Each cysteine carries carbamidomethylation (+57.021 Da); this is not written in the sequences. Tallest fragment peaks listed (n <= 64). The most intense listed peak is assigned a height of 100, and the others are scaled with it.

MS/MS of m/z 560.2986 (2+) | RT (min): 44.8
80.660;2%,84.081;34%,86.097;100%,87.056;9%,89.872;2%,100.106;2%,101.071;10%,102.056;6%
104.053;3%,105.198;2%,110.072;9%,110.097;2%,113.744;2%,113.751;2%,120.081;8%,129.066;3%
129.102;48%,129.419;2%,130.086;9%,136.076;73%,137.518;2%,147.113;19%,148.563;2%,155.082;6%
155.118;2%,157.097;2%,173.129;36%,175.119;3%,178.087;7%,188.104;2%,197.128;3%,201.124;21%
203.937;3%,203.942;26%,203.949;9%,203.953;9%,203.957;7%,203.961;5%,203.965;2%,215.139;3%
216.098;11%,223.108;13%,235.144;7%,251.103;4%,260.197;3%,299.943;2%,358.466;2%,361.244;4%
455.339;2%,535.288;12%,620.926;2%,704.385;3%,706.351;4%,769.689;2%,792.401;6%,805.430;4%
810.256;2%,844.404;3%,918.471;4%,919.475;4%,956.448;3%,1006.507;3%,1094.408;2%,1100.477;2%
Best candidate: LSNTDDITIK [almost certain]
Precursor error: +0.7 ppm; Matched intensity: 49%; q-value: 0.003
Matched peaks: Imm-K-NH3 (84.08) | Imm-L/I (86.10) | Imm-N (87.06) | y1-H2O (129.10) | y1-NH3 (130.09) | y1 (147.11) | a2 (173.13) | b2 (201.12) | y2 (260.20) | y3 (361.24) | y6 (704.39) | y7 (805.43) | y8 (919.48) | y9 (1006.51)

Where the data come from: Enzyme: trypsin. Measured on Q Exactive.